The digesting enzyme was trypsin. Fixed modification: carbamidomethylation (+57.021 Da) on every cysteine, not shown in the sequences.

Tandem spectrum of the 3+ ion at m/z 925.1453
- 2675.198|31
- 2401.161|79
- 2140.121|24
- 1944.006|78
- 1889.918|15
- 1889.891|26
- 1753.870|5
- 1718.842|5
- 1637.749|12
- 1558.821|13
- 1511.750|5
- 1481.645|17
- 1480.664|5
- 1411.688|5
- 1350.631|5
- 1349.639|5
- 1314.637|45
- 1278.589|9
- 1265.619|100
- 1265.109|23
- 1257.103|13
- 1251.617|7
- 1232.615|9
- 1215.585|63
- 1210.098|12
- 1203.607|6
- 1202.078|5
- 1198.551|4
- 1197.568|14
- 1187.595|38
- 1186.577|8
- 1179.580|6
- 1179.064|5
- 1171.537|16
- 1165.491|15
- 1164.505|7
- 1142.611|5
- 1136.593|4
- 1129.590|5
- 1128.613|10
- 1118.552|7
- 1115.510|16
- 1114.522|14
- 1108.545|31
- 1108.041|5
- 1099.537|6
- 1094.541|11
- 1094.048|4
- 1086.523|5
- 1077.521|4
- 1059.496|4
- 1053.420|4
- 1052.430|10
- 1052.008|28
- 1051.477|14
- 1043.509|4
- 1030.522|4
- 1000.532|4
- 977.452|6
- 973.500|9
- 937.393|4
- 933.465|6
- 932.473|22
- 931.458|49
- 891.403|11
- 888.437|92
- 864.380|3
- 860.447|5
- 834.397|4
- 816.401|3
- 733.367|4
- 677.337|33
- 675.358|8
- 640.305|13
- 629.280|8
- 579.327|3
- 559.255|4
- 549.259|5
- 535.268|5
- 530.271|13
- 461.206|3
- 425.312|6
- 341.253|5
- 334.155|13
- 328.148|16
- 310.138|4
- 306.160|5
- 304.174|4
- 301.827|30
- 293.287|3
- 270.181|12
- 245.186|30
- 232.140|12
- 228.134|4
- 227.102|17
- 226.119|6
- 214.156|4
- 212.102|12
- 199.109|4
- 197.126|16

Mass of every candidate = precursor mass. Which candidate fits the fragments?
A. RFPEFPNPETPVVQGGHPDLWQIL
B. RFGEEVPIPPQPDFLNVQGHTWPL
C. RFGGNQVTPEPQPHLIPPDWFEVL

Answer: A
b and y ions with a match: 13 for A, 3 for B and 3 for C.

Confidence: 99%
Fragment ions:
- 245.186: y2
- 304.174: b2
- 310.138: internal PET-H2O
- 328.148: internal PET
- 530.271: b4
- 549.259: b9-NH3 2+
- 640.305: internal PDLWQ
- 677.337: b5
- 888.437: b7
- 1086.523: a9
- 1099.537: b20-NH3 2+
- 1108.041: b20 2+
- 1114.522: b9
- 1118.552: y10-NH3
- 1197.568: b10-H2O
- 1198.551: b10-NH3
- 1215.585: b10
- 1265.109: b22 2+
- 1411.688: b12
- 1558.821: y14
- 1889.918: b17
- 2401.161: b21